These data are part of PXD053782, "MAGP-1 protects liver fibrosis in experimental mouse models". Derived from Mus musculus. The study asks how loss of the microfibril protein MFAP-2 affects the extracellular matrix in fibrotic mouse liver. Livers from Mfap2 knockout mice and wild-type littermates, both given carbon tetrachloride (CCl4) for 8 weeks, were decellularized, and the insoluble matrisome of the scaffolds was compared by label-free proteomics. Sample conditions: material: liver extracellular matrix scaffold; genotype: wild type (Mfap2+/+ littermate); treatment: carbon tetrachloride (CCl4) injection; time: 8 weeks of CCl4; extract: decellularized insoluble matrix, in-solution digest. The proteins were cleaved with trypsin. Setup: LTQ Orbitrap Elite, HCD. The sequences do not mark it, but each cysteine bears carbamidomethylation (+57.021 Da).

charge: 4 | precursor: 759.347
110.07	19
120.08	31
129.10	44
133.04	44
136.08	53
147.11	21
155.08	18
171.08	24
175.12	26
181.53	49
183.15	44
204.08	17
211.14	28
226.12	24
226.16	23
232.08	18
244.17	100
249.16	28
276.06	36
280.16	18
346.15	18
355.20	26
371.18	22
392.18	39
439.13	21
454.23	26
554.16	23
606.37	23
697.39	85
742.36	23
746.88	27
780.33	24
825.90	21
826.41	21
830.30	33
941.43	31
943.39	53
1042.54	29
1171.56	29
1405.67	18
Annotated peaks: 147.11: y1+ +K | 244.17: y2+ +P | 697.39: y6+ | 1042.54: y9+ +CGK | 1171.56: y10+ +E | 1405.67: y12+ +SF | 825.90: y15++ +SAS | 941.43: y17++ +CA | 392.18: b3+ +LYD | 830.30: b6+ +YCD | 943.39: b7+ +I | 129.10: y1-H2O+ | 226.16: y2-H2O+ | 355.20: y3-H2O+ | 249.16: a2+ | 183.15: int(IP-CO) | 204.08: int(CA-CO) | 211.14: int(IP) | 226.12: int(PQ) | 232.08: int(CA) | 276.06: int(CD) | 371.18: int(PLC) | 439.13: int(DYC) | 454.23: int(PQVE) | 554.16: int(DYCD) | 120.08: imm F | 133.04: imm C(cam) | 136.08: imm Y
Match: LYDYCDIPLCASASSFECGKPQVEPK [90%]
Elemental formula: C132H200N32O44S3
Bond coverage: 11 of 25
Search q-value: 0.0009
Organism: Mus musculus